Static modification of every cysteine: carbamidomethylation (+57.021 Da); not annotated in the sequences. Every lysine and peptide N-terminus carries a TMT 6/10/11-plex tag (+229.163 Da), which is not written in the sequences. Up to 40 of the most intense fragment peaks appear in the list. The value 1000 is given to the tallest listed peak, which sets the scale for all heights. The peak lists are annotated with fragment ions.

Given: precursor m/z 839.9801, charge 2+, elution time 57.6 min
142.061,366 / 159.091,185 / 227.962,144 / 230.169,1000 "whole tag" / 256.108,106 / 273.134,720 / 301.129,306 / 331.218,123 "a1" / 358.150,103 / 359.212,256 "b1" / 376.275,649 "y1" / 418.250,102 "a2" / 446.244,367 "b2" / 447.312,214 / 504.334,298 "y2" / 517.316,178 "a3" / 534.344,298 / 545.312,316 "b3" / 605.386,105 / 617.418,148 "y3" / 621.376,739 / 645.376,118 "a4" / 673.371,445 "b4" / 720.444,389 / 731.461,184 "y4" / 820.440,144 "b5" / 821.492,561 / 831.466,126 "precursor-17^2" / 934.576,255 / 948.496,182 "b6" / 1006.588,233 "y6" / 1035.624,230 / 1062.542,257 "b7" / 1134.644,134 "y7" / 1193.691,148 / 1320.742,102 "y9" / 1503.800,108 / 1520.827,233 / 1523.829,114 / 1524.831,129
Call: ESVQFQNLQK
Estimated confidence: 0.99
Modified residues: only the fixed ones
Chemical formula: C69[13C]8H125N17[15N]2O22
Mass error: +0.0 ppm
Matched intensity: 50%
Bond coverage: 9 of 9
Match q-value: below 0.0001
Organism: Drosophila melanogaster
Neutral mass: 1677.946 Da

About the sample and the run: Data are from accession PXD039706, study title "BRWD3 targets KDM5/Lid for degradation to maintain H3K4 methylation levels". The sample was obtained from Drosophila melanogaster. Conditions of this sample: material: embryos; time: 18-24 h after egg laying; extract: anti-HA immunoprecipitation; mixed conditions: BRWD3-HA IP and Oregon-R control IP, 3 replicates each. The peptides come from proteins digested with trypsin. The fragmentation method was HCD, and the measurements were made on Orbitrap Fusion.